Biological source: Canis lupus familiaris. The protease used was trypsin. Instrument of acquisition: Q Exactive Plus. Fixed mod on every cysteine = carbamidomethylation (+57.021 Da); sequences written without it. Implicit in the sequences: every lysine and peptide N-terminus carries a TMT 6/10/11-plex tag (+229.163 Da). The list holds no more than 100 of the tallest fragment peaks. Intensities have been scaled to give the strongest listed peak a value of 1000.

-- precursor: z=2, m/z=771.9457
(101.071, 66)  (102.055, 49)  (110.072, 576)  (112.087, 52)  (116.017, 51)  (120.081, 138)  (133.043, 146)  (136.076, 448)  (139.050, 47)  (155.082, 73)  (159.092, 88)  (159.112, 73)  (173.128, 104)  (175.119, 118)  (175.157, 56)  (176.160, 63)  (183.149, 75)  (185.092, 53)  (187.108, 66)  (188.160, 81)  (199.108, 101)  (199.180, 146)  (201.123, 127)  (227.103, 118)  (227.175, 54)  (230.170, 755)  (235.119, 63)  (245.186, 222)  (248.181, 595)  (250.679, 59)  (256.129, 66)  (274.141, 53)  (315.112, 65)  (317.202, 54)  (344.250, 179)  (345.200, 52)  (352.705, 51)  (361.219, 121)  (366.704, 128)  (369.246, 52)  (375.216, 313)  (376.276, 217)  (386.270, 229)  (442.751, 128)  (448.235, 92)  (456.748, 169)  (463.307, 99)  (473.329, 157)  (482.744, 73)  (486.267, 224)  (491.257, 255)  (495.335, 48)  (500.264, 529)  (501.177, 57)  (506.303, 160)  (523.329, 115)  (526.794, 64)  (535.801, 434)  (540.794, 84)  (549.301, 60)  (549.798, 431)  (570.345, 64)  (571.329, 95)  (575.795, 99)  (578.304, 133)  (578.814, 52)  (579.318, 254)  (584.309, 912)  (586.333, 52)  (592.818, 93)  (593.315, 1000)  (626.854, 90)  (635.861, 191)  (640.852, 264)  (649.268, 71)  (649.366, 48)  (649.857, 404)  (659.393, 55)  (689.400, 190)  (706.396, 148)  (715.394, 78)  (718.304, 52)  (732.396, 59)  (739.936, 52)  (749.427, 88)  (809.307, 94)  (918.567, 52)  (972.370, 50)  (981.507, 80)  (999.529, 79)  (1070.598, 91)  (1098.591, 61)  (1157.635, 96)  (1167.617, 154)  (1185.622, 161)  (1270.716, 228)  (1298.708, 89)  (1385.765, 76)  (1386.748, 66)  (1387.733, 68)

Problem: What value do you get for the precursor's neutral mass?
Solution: 1541.877 Da = 2 × (m/z − 1.00728).

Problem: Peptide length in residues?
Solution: 11 residues.

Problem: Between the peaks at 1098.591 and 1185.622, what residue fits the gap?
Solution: For a gap of 87.031, the match is serine (S), with residue mass 87.032.

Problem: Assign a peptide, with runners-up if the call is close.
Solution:
1. RHPEYSVSLLL - near certain, 99%

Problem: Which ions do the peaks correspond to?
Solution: E immonium at 102.055, H immonium at 110.072, R-NH3 immonium at 112.087, Y immonium at 136.076, int(SV-CO) at 159.112, int(SL-CO) at 173.128, int(SV) at 187.108, int(PE-CO) at 199.108, int(SL) at 201.123, int(PE) at 227.103, y2-H2O at 227.175, tag ion at 230.170, int(HP) at 235.119, y2 at 245.186, int(SVS-H2O) at 256.129, int(SVS) at 274.141, b1 at 386.270, b5-NH3^2 at 448.235, b5^2 at 456.748, b6-H2O^2 at 491.257, a2 at 495.335, b6^2 at 500.264, b2-NH3 at 506.303, b2 at 523.329, b7-H2O^2 at 540.794, b7^2 at 549.798, y10^2 at 579.318, b8-H2O^2 at 584.309, b8^2 at 593.315, b9-H2O^2 at 640.852, b9^2 at 649.857, b10^2 at 706.396, b4-NH3 at 732.396, b4 at 749.427, b6-H2O at 981.507, b6 at 999.529, a7 at 1070.598, b7 at 1098.591, a8 at 1157.635, b8-H2O at 1167.617, b8 at 1185.622, a9 at 1270.716, b9 at 1298.708

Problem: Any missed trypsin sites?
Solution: 1 altogether: after R1.

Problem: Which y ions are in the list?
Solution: y2 and y10.

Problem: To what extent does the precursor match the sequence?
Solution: Calc. m/z 771.9457, error 0.0 ppm.